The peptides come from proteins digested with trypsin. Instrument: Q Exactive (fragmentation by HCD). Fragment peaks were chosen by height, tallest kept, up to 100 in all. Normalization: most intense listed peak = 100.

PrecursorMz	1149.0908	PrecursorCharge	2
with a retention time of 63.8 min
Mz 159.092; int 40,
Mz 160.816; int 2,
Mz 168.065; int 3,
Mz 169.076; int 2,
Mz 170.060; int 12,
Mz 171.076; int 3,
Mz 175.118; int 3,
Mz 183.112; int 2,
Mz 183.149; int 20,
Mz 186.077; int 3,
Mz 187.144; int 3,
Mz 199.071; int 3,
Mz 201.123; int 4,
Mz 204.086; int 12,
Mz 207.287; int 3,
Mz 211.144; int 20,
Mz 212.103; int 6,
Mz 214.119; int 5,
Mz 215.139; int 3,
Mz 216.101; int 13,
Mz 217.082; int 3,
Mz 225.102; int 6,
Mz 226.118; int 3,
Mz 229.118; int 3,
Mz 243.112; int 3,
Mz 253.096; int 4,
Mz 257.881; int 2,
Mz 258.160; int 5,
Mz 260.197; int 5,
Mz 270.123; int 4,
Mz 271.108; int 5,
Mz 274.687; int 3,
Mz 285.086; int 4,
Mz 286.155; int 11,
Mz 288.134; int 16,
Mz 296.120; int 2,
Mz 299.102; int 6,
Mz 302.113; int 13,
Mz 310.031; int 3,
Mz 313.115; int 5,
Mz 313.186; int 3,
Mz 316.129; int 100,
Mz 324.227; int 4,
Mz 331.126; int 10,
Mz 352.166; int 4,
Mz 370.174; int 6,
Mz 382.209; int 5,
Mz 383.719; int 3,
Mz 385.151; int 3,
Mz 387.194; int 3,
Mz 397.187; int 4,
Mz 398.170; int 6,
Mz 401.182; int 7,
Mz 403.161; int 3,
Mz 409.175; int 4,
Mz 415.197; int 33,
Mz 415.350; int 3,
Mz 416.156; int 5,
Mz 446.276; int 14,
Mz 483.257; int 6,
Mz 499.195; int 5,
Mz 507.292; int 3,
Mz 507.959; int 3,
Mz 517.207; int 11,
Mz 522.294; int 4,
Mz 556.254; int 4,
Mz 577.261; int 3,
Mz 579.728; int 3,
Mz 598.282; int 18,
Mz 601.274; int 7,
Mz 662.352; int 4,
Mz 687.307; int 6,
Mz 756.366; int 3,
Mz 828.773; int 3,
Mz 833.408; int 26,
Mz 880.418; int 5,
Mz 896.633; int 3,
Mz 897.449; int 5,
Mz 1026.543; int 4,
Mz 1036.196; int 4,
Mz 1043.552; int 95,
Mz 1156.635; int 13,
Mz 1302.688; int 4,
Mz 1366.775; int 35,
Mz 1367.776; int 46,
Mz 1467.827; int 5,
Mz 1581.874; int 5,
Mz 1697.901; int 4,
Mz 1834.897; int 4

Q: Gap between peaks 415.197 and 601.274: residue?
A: Here the gap is 186.077, a match for tryptophan (W) with its residue mass of 186.079.

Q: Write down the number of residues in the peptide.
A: Its length is 19 residues.

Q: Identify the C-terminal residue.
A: Lysine [K].

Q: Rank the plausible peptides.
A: WEVWDNTPLLPLGNTDWLK - almost certain, 99%

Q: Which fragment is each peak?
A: 159.09 Imm-W, 183.15 PL-CO internal, 199.07 TD-H2O internal, 201.12 EV-CO internal, 211.14 PL internal, 217.08 TD internal, 229.12 EV internal, 258.16 VW-CO internal, 260.20 y2, 286.16 VW internal, 288.13 a2, 302.11 WD internal, 313.12 DNT-H2O internal, 316.13 b2, 324.23 PLL internal, 331.13 DNT internal, 382.21 PLGN internal, 385.15 TDW-H2O internal, 397.19 b3-H2O, 401.18 VWD internal, 403.16 TDW internal, 415.20 b3, 416.16 WDN internal, 446.28 y3, 483.26 PLGNT internal, 517.21 WDNT internal, 598.28 PLGNTD internal, 601.27 b4, 662.35 y5, 833.41 y7, 1043.55 y9, 1156.64 y10, 1366.78 y12, 1367.78 y12 M+1, 1467.83 y13, 1581.87 y14

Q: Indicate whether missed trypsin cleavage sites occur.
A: No.

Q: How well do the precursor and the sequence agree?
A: Theory gives m/z 1149.0837; the error is then +6.2 ppm.